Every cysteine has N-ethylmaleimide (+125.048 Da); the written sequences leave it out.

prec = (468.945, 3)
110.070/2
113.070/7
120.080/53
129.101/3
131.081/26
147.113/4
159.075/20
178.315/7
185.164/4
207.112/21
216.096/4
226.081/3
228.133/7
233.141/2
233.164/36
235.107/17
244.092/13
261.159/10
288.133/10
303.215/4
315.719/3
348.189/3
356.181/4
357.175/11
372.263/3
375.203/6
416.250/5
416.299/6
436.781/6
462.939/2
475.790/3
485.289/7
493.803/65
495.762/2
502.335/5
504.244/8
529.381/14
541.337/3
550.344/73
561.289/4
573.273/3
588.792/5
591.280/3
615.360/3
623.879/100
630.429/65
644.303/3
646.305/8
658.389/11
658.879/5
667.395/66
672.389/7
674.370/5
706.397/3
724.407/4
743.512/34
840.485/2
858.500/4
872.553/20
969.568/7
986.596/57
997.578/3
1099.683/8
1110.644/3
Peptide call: ASFINEITLLRK (0.99)
Modifications: none; Monoisotopic mass: 1403.8136 Da; Backbone bonds with an ion: 11 of 11; Precursor neutral mass: 1403.813 Da
Marked peaks: 120.080 F immonium; 129.101 y(1)-H2O+; 131.081 a(2)+; 147.113 y(1)+; 159.075 b(2)+; 207.112 int SF-CO; 216.096 int NE-CO; 226.081 int NE-H2O; 228.133 int IN; 233.164 int FI-CO; 235.107 int SF; 244.092 int NE; 261.159 int FI; 288.133 b(3)-H2O+; 303.215 y(2)+; 315.719 y(5)++; 348.189 int SFI; 357.175 int INE; 372.263 y(6)++; 375.203 int FIN; 416.299 y(3)+; 436.781 y(7)++; 462.939 p-H2O+++; 485.289 y(8)-NH3++; 493.803 y(8)++; 504.244 int FINE; 529.381 y(4)+; 541.337 y(9)-H2O++; 550.344 y(9)++; 615.360 y(10)-NH3++; 623.879 y(10)++; 630.429 y(5)+; 644.303 b(6)-H2O+; 658.389 y(11)-H2O++; 658.879 y(11)-NH3++; 667.395 y(11)++; 743.512 y(6)+; 872.553 y(7)+; 969.568 y(8)-NH3+; 986.596 y(8)+; 1099.683 y(9)+

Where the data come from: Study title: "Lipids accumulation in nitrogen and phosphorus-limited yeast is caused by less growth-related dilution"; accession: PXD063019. The study's record names Yarrowia lipolytica and Rhodotorula toruloides. Sample conditions: strain: IFO0880; material: cells; method: label-free data-dependent acquisition, Orbitrap Fusion Lumos. enzyme=trypsin. The peptide ions were fragmented by HCD.